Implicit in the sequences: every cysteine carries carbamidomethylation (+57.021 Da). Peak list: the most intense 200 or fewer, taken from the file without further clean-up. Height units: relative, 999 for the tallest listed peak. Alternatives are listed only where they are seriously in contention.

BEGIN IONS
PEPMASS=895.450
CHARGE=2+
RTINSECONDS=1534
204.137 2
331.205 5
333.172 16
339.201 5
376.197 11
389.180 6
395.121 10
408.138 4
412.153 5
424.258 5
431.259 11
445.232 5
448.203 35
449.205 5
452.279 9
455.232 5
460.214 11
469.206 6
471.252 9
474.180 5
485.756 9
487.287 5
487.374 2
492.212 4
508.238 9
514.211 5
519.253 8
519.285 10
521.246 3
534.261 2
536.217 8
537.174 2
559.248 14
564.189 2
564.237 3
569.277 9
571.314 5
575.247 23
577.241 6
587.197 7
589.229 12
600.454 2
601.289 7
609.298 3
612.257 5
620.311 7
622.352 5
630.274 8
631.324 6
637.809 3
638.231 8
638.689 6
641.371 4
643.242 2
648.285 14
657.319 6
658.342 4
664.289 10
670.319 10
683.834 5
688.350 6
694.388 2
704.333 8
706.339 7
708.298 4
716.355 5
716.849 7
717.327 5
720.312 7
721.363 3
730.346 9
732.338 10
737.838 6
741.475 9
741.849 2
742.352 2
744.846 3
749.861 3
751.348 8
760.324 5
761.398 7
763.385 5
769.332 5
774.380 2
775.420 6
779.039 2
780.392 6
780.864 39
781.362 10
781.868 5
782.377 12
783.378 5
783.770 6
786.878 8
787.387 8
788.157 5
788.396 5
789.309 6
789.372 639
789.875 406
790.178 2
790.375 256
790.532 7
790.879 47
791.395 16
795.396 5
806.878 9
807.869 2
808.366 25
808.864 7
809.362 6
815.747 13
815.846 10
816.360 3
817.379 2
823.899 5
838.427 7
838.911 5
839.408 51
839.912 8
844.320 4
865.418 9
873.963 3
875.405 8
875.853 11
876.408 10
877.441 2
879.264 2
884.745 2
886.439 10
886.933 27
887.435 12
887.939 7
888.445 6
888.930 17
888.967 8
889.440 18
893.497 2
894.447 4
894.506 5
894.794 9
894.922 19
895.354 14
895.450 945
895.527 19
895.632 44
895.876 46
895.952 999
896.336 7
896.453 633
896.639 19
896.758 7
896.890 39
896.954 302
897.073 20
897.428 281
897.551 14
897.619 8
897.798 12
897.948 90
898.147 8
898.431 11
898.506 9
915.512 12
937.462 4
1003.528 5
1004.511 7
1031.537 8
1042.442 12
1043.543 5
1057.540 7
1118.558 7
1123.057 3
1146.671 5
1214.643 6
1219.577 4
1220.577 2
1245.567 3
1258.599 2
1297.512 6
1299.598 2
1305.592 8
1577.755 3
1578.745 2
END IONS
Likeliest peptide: IVPNFTDKNLAEDGEK
P(correct): 0.90
Mods: none | Elemental formula: C78H124N20O28 | Calculated mass: 1788.8894 Da | Matched intensity: 43% | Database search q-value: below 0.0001 | Neutral mass: 1788.885 Da | Stretches of unproven order: P3-N4, T6-K8, N9-L10, G14-K16
Fragment annotation: 333.172 [y3], 424.258 [b4], 448.203 [y4], 449.205 [y4 isotope], 460.214 [internal PNFT], 471.252 [internal DKNL], 571.314 [b5], 575.247 [internal PNFTD], 577.241 [y5], 601.289 [y11-18^2], 630.274 [y6-18], 648.285 [y6], 683.834 [y12^2], 732.338 [y13-17^2], 780.864 [y14-17^2], 781.362 [y14-17^2 isotope], 781.868 [y14-17^2 2nd isotope], 789.372 [y14^2], 789.875 [y14^2 isotope], 790.375 [y14^2 2nd isotope], 790.879 [y14^2 3rd isotope], 838.911 [y15^2], 875.405 [y8], 886.439 [parent-18^2], 886.933 [parent-17^2], 887.435 [parent-17^2 isotope], 887.939 [parent-17^2 2nd isotope], 888.445 [parent-17^2 3rd isotope], 895.450 [parent^2], 1219.577 [y11], 1220.577 [y11 isotope], 1577.755 [y14], 1578.745 [y14 isotope]

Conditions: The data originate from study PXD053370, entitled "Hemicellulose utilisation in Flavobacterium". The sample originates from Flavobacterium sp. F52. Conditions of this sample: strain: DSM2064 (UW101); material: whole cells; medium: minimal A medium with xyloglucan. Digested with trypsin. Measurements were performed with Orbitrap Fusion as the instrument.